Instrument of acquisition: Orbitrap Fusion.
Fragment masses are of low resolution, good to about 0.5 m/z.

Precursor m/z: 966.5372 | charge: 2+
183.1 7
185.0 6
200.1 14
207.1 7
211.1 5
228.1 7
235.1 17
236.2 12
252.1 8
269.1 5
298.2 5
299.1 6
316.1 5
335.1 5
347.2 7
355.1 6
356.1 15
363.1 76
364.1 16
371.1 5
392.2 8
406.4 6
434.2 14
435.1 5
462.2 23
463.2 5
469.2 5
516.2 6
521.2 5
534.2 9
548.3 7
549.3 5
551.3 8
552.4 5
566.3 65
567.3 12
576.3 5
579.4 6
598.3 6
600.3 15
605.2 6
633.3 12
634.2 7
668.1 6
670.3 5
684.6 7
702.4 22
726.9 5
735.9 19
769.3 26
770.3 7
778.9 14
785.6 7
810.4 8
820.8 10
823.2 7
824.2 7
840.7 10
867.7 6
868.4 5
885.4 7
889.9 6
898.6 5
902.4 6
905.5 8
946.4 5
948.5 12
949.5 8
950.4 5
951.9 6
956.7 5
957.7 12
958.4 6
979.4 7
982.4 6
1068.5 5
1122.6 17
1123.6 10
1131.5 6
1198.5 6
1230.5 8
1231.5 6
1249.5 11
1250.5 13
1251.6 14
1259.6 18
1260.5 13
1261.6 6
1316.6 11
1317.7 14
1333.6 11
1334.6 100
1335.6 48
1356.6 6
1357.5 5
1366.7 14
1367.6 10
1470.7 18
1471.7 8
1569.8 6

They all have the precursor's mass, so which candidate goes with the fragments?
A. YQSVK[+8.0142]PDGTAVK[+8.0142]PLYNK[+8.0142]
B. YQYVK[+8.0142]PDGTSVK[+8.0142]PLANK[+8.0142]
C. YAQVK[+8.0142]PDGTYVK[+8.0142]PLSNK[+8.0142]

Selected: C, YAQVK[+8.0142]PDGTYVK[+8.0142]PLSNK[+8.0142]. Matched fragment ions of the b and y series: 6 for A, 7 for B and 24 for C.

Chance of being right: 0.99
Annotated peaks:
| m/z | ion |
|---|---|
| 269.1 | y2 |
| 356.1 | y3 |
| 469.2 | y4 |
| 566.3 | y5 |
| 702.4 | y6 |
| 1122.6 | y10 |
| 1334.6 | y12 |
| 1470.7 | y13 |
| 735.9 | y13^2 |
| 1569.8 | y14 |
| 785.6 | y14^2 |
| 235.1 | b2 |
| 363.1 | b3 |
| 462.2 | b4 |
| 598.3 | b5 |
| 810.4 | b7 |
| 1131.5 | b10 |
| 1230.5 | b11 |
| 1366.7 | b12 |
| 252.1 | y2-17 |
| 548.3 | y5-18 |
| 1316.6 | y12-18 |
| 1317.7 | y12-17 |
| 207.1 | a2 |
| 335.1 | a3 |
| 434.2 | a4 |
| 957.7 | precursor-18^2 |
| 364.1 | b3 iso1 |
| 463.2 | b4 iso1 |
| 567.3 | y5 iso1 |
| 1123.6 | y10 iso1 |
| 1231.5 | b11 iso1 |
| 1335.6 | y12 iso1 |
| 1367.6 | b12 iso1 |
| 1471.7 | y13 iso1 |